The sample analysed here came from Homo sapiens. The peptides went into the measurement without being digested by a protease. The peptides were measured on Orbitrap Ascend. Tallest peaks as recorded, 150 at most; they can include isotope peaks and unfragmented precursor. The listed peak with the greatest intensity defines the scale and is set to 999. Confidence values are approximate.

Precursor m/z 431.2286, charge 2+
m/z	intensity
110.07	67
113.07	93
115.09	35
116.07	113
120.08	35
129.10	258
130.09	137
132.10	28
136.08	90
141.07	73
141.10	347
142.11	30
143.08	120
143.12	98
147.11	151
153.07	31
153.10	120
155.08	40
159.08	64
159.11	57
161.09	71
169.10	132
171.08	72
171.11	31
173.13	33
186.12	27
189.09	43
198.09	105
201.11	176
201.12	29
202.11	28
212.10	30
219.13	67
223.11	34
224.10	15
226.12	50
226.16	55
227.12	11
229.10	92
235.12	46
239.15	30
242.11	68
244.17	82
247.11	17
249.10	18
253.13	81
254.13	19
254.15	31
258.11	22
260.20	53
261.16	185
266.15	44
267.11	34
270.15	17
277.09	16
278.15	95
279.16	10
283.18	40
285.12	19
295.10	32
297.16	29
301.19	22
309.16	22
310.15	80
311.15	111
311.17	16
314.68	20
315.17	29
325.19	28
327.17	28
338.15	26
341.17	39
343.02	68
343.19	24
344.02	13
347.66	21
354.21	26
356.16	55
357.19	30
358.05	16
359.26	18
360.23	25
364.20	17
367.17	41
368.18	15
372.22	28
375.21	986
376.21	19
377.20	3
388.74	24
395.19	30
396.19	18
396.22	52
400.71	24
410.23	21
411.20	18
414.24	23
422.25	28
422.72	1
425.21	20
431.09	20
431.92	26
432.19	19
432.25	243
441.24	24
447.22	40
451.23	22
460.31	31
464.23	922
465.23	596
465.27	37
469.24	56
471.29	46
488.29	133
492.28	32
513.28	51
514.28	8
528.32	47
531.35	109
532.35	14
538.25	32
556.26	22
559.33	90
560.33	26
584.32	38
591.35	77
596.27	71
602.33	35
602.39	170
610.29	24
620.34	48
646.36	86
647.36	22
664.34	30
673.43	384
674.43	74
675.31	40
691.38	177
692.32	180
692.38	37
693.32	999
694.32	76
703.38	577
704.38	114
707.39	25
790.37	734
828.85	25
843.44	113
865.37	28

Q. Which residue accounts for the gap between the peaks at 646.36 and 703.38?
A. A gap of 57.02 fits glycine (G), residue mass 57.02.

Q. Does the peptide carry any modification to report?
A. None to report.

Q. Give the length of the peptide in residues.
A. Number of residues: 9.

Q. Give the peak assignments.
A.
- y1, 147.11
- y2, 278.15
- y3, 375.21
- y4, 488.29
- y5, 559.33
- y6, 646.36
- y7, 703.38
- b2, 159.08
- y1-H2O, 129.10
- y1-NH3, 130.09
- y3-H2O, 357.19
- y6-H2O²⁺, 314.68
- y6-NH3²⁺, 315.17
- y7-H2O²⁺, 343.19
- b2-H2O, 141.07
- b3-H2O, 198.09
- b4-H2O, 285.12
- b5-H2O, 356.16
- b6-H2O, 469.24
- y2 M+1, 279.16
- y3 M+1, 376.21
- y5 M+1, 560.33
- y6 M+1, 647.36
- y7 M+1, 704.38

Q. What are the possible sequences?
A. GTGSAIPMK
ID confidence: confident, 99%
Probably co-isolated: APPMPGGPH, charge 2, m/z 430.71; its peaks: b2 169.10, y2 253.13, b3 266.15, y3 310.15, y4 367.17, y5 464.23, y7 692.32